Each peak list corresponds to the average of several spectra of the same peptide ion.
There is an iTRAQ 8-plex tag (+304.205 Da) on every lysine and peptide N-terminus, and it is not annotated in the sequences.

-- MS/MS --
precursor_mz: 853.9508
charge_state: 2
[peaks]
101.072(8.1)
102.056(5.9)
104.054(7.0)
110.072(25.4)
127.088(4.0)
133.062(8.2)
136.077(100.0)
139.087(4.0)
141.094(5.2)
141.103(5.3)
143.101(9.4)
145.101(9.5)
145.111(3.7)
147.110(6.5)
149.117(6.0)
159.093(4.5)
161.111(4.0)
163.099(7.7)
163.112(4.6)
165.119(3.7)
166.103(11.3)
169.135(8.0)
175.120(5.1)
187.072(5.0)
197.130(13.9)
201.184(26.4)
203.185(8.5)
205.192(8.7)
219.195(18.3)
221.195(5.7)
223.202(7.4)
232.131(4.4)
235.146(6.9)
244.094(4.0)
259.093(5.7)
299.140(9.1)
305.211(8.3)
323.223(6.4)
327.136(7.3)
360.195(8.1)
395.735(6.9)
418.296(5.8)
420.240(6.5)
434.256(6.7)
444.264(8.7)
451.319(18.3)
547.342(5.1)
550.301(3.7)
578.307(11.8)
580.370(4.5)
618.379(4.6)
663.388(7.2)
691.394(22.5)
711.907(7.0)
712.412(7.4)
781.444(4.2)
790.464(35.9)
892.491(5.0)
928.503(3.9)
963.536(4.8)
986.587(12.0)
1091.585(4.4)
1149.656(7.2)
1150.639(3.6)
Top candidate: DSAIVPVYYYVN
Match probability: 0.99
Modified residues: only the fixed ones; Explained intensity: 36%; Cleavages seen: 8 of 11; Protein match: Periplasmic oligopeptide-binding protein OppA (oppA, P23843); Residues: 502-513; Species: Escherichia coli; Order not fixed by the main ion series: S2-A3, P6-V7
Fragment matches: 133.062 is y1, 136.077 is imm Y, 232.131 is y2, 305.211 is intact tag, 360.195 is internal PVY, 420.240 is b1, 578.307 is b3, 691.394 is b4, 790.464 is b5, 986.587 is b7, 1149.656 is b8

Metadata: The sample was sourced from Escherichia coli. Fragmentation method: HCD.